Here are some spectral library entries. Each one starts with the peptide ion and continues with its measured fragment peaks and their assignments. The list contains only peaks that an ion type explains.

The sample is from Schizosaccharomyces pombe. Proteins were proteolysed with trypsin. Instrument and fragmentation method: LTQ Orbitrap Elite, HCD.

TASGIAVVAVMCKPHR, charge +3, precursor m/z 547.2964
143.12;25 <internal GI-CO>,145.10;696 <a2+>,
157.13;14 <internal IA-CO>,159.07;13 <internal AS>,
171.11;25 <internal GI>,173.09;512 <b2+>,
175.12;50 <y1+>,185.13;23 <internal IA>,
242.15;21 <internal GIA>,258.14;49 <internal SGI>,
260.12;44 <b3+>,270.18;29 <internal AVV>,
299.14;35 <b4-H2O+>,317.14;50 <b4+>,
329.18;114 <internal ASGI>,341.22;45 <internal GIAV>,
386.19;15 <y6++>,402.24;41 <a5+>,
409.23;96 <y3+>,412.22;29 <b5-H2O+>,
430.23;21 <b5+>,435.73;27 <y7++>,
471.24;50 <y8++>,483.25;13 <b6-H2O+>,
489.93;14 <y14+++>,520.78;120 <y9++>,
537.32;32 <y4+>,541.29;175 <parent-H2O+++>,
570.31;120 <y10++>,600.34;12 <b7+>,
605.83;468 <y11++>,640.34;75 <y5+>,
662.37;93 <y12++>,690.88;217 <y13++>,
725.40;31 <y14-H2O++>,725.90;32 <y14-H2O++ isotope>,
734.40;999 <y14++>,769.92;110 <y15++>,
771.38;149 <y6+>,870.44;114 <y7+>,
941.48;204 <y8+>,1040.55;155 <y9+>,
1139.62;41 <y10+>,1210.64;30 <y11+>
Chance of being right: 99%